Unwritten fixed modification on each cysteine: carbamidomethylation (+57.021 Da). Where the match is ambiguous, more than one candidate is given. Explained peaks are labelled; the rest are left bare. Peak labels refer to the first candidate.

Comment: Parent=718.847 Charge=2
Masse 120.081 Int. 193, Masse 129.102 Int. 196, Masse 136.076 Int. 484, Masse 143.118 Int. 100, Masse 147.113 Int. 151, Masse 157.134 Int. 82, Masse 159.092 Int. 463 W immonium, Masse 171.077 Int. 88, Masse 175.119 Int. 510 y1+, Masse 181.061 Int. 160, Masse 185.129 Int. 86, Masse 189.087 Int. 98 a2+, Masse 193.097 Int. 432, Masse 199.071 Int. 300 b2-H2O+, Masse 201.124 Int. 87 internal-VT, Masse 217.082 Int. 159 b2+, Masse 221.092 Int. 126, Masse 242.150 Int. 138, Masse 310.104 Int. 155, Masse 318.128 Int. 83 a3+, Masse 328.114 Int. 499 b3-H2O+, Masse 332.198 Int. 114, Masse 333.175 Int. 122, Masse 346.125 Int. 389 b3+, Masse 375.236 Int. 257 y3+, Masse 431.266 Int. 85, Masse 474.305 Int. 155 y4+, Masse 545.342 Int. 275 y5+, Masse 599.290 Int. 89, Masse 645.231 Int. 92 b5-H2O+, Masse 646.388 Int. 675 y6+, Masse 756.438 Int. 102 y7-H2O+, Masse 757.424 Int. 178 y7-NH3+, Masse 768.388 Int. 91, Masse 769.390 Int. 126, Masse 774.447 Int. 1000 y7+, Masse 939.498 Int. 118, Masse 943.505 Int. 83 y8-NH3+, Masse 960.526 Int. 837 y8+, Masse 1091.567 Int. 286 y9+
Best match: ESEMWQTAVTVR
Match confidence: very strong, 99%
Bonds covered: 9 of 11
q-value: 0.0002
Order not fixed by the main ion series: E1-S2, T10-V11

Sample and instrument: The digest was prepared with trypsin. MS instrument: Q Exactive HF | fragmentation: HCD.